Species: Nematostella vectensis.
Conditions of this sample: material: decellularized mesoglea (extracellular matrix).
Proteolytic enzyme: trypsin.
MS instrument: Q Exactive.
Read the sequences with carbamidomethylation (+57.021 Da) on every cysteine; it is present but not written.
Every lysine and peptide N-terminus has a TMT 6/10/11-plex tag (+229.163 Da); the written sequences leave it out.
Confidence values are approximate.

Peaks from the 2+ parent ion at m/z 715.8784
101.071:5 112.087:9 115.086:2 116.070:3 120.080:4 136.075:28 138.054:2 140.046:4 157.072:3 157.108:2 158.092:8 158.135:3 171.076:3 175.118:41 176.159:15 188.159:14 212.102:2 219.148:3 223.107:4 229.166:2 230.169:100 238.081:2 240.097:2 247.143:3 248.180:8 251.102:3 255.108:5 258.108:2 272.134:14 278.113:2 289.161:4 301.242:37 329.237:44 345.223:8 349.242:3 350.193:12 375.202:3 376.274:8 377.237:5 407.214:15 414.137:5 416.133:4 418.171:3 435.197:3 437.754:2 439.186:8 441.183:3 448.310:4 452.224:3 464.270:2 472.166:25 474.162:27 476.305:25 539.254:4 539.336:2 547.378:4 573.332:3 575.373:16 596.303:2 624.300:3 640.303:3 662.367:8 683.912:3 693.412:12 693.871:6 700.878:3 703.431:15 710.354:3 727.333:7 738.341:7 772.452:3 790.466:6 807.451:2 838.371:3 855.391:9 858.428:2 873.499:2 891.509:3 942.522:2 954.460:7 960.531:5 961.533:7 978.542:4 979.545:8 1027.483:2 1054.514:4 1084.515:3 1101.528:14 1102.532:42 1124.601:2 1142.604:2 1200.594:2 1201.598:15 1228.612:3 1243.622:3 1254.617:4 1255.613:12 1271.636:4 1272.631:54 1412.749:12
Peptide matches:
* FSCNPGYK 90%
Calculated monoisotopic mass: 1429.7430 Da
Error: -0.5 ppm
Bond coverage: 6 of 7
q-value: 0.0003
Protein: Sushi domain-containing protein (NEMVEDRAFT_v1g20002, A7SIF8)
Species: Nematostella vectensis
Measured neutral mass: 1429.742 Da
Order not fixed by the main ion series: P5-G6
Fragment ions: 376.274 is y1; 539.336 is y2; 693.412 is y4; 807.451 is y5; 1054.514 is y7; 377.237 is b1; 464.270 is b2; 624.300 is b3; 738.341 is b4; 349.242 is a1; 596.303 is a3; 120.080 is immonium F; 136.075 is immonium Y; 230.169 is intact tag